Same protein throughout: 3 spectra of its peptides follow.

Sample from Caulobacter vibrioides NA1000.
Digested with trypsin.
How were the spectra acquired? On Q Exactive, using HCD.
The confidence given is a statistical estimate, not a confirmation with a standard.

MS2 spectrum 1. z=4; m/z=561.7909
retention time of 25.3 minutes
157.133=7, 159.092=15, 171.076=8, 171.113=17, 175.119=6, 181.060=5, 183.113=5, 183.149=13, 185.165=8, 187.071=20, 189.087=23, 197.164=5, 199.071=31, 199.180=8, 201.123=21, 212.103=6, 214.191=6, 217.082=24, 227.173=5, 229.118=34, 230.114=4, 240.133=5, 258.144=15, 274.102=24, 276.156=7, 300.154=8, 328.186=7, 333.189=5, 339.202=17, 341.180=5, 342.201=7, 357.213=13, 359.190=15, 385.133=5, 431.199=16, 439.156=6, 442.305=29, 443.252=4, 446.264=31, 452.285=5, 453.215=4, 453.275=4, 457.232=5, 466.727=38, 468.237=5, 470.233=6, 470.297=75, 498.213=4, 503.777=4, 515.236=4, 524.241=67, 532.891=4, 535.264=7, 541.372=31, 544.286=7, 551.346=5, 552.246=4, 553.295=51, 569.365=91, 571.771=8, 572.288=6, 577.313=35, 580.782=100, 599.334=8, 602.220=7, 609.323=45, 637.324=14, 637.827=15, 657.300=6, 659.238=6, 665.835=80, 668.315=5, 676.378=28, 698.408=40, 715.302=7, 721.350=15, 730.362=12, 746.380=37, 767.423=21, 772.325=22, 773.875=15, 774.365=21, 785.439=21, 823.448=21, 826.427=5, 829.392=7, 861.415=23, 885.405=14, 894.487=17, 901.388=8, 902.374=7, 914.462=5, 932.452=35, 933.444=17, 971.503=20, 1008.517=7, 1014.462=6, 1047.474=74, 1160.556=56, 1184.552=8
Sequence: KIDLVESEGILDADHYGLEK, probability 99%
Ions assigned: 276.156 [y2+] | 446.264 [y4+] | 609.323 [y5+] | 746.380 [y6+] | 861.415 [y7+] | 932.452 [y8+] | 466.727 [y8++] | 1047.474 [y9+] | 524.241 [y9++] | 1160.556 [y10+] | 580.782 [y10++] | 637.324 [y11++] | 665.835 [y12++] | 730.362 [y13++] | 773.875 [y14++] | 357.213 [b3+] | 470.297 [b4+] | 569.365 [b5+] | 698.408 [b6+] | 785.439 [b7+] | 971.503 [b9+] | 599.334 [b11++] | 258.144 [y2-H2O+] | 515.236 [y9-H2O++] | 571.771 [y10-H2O++] | 721.350 [y13-H2O++] | 829.392 [y15-H2O++] | 339.202 [b3-H2O+] | 452.285 [b4-H2O+] | 453.275 [b4-NH3+] | 767.423 [b7-H2O+] | 214.191 [a2+] | 442.305 [a4+] | 541.372 [a5+] | 171.113 [internal GI] | 187.071 [internal EG] | 189.087 [internal ES-CO] | 199.071 [internal ES-H2O] | 199.180 [internal IL-CO] | 201.123 [internal ID-CO] | 217.082 [internal ES] | 227.173 [internal IL] | 229.118 [internal ID] | 274.102 [internal SEG] | 300.154 [internal EGI] | 328.186 [internal DLV] | 342.201 [internal IDL] | 439.156 [internal DADH] | 457.232 [internal DLVE] | 637.827 [y11++ iso1]

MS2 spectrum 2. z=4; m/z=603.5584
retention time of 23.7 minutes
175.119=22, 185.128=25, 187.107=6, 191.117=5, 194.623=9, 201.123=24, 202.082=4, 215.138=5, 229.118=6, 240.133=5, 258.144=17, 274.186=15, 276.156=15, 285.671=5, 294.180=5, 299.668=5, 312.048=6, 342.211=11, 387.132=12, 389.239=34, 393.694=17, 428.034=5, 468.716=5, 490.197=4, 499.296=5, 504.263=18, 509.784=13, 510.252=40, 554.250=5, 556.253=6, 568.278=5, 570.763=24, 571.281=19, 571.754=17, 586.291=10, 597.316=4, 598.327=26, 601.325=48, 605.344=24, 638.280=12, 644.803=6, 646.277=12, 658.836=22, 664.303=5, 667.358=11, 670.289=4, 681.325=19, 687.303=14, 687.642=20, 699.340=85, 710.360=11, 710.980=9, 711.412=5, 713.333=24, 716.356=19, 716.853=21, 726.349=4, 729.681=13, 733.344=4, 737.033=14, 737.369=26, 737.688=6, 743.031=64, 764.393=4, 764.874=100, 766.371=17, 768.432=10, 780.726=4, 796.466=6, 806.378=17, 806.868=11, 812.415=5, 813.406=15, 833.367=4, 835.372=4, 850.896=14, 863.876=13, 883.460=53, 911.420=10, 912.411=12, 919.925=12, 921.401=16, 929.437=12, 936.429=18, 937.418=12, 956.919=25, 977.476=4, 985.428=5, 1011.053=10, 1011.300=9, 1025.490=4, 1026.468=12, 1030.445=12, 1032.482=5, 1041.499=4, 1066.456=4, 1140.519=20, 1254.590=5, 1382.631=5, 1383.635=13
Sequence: AIQRELGDPDDARDELIDLEK, probability 99%
Ions assigned: 276.156 [y2+] | 389.239 [y3+] | 504.263 [y4+] | 601.325 [y10++] | 658.836 [y11++] | 716.356 [y12++] | 764.874 [y13++] | 510.252 [y13+++] | 850.896 [y15++] | 743.031 [y19+++] | 780.726 [y20+++] | 185.128 [b2+] | 598.327 [b5+] | 299.668 [b5++] | 711.412 [b6+] | 768.432 [b7+] | 883.460 [b8+] | 258.144 [y2-H2O+] | 1041.499 [y18-NH3++] | 716.853 [y12++ iso1]

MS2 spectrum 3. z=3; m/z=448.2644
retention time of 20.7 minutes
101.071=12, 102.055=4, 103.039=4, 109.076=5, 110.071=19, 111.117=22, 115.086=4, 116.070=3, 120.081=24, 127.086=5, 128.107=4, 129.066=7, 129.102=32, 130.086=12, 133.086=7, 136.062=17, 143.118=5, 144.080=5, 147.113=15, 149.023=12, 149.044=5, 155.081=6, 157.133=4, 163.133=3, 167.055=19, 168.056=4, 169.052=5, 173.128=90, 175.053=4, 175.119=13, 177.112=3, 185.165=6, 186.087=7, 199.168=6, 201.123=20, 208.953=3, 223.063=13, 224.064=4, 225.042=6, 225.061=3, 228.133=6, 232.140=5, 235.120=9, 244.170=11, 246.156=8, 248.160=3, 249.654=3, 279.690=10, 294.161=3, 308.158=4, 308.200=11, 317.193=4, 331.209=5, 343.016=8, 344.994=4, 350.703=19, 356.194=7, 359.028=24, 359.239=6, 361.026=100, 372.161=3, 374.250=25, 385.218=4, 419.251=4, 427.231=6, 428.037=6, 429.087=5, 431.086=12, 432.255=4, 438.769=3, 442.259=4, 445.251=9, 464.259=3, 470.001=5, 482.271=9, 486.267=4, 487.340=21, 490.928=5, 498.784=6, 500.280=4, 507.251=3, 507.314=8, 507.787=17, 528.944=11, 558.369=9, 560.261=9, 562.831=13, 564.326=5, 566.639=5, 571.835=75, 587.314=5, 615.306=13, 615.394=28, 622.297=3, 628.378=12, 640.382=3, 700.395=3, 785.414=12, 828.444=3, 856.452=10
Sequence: SLERELGALARK, probability 99%
Ions assigned: 147.113 [y1+] | 374.250 [y3+] | 487.340 [y4+] | 244.170 [y4++] | 558.369 [y5+] | 279.690 [y5++] | 615.394 [y6+] | 308.200 [y6++] | 507.314 [y9++] | 571.835 [y10++] | 628.378 [y11++] | 419.251 [y11+++] | 201.123 [b2+] | 486.267 [b4+] | 615.306 [b5+] | 308.158 [b5++] | 785.414 [b7+] | 856.452 [b8+] | 129.102 [y1-H2O+] | 130.086 [y1-NH3+] | 562.831 [y10-H2O++] | 235.120 [b4-NH3++] | 173.128 [a2+] | 587.314 [a5+] | 442.259 [parent-H2O+++] | 102.055 [immonium E]

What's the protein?
Lon protease (lon, B8GX12).

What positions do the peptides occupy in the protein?
AIQRELGDPDDARDELIDLEK (232-252), KIDLVESEGILDADHYGLEK (306-325), SLERELGALARK (539-550).

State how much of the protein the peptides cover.
They account for 53 of the protein's 799 residues (7%).